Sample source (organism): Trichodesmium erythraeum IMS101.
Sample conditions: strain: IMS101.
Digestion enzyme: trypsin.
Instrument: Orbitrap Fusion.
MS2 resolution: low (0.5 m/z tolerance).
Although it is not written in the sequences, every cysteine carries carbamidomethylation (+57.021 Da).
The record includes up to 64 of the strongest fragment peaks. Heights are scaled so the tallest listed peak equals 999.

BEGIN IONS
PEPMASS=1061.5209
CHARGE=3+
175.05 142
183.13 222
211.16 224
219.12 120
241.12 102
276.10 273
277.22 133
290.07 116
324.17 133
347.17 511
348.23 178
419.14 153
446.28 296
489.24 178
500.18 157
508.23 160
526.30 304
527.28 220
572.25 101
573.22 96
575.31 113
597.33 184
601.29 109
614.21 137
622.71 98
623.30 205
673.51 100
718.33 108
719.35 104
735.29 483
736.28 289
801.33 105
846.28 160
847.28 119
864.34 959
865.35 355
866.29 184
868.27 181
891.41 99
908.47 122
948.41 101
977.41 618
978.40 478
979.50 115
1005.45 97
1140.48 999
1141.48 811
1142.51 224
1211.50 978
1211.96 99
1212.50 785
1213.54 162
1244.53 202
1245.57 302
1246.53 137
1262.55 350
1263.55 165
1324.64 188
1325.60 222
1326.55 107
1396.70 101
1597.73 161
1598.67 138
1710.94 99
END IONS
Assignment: FAGVNTQTANNGSPILSDALAYLECEVATR
Match confidence: 0.99
Modifications: only the fixed ones | Molecular formula: C136H216N38O48S | Mass error: +1.8 ppm | Organism: Trichodesmium erythraeum | Order not fixed by the main ion series: F1-A2, G3-N5, T6-Q7, T8-S13, P14-I15, S17-A19, A28-T29
Ion assignments: 1140.48 [y9]; 1211.50 [y10]; 864.34 [y7]; 1141.48 [y9 13C]; 977.41 [y8]; 347.17 [y3]; 735.29 [y6]; 978.40 [y8 13C]; 865.35 [y7 13C]; 1262.55 [b13]; 1245.57 [b13-NH3]; 446.28 [y4]; 736.28 [y6 13C]; 276.10 [y2 or b3]; 1244.53 [b13-H2O]; 1324.64 [y11]; 489.24 [b5]; 1263.55 [b13 13C]; 1597.73 [y14]; 846.28 [y7-H2O]; 175.05 [y1]; 1598.67 [y14 13C]; 1246.53 [b13-NH3 13C]; 219.12 [b2]; 575.31 [y5]; 718.33 [b7]; 801.33 [b8-H2O]; 572.25 [b6-H2O]; 1710.94 [y15]